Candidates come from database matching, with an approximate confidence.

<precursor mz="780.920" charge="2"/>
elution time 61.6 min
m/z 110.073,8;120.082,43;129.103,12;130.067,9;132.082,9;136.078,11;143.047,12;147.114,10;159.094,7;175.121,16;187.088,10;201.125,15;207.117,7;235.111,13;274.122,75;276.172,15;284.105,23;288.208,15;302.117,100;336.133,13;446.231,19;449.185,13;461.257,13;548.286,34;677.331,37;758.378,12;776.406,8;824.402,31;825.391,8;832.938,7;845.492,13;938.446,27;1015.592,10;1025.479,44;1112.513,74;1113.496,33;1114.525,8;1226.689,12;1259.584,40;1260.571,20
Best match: EVETSGIGDSLLNVK (uncertain)
Precursor neutral mass: 1559.825 Da
Fragment annotation: 129.103 = y1-H2O | 147.114 = y1 | 201.125 = a2 | 1015.592 = y10

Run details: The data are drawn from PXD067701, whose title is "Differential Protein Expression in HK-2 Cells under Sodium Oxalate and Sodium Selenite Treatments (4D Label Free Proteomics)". The biological material was derived from Homo sapiens. Recorded for this sample: strain: HK-2; material: cells; treatment: sodium oxalate. The proteins had been digested by trypsin. Acquired on Q Exactive with HCD.